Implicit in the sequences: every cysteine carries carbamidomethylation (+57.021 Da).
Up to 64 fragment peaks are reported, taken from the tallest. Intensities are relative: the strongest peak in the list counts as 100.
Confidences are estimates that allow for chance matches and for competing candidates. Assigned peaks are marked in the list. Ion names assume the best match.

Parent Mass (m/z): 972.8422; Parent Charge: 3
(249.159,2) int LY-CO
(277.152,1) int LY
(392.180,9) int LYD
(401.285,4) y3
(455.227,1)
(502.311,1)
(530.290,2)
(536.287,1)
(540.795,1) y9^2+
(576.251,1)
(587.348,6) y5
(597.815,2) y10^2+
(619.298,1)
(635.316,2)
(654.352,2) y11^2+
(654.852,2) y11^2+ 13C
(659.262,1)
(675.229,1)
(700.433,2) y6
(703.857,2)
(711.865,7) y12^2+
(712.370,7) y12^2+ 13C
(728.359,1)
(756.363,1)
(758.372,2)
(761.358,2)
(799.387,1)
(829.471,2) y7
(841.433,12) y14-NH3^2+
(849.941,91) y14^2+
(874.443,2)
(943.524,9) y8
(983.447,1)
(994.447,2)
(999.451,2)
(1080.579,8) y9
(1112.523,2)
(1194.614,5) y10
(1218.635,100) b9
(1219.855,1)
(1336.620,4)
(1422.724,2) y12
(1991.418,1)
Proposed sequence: (+42.01)-EKKNFPFERLYDLNHNEIGELIR (probable, 90%)
Modifications: acetylation on the N-terminus; Molecular formula: C132H202N36O39; Calculated monoisotopic mass: 2915.4930 Da; From protein: U5 small nuclear ribonucleoprotein 200 kDa helicase (SNRNP200, O75643); Residues: 1144-1166; Species: Homo sapiens; Measured neutral mass: 2915.505 Da

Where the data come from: The sample material stems from Homo sapiens. Conditions of this sample: strain: K562; treatment: none (nuclear proteome); extract: nuclear extract, FASP digest; method: label-free, SAX fractionation; fraction: SAX pH 4. Tandem mass spectra were obtained by HCD.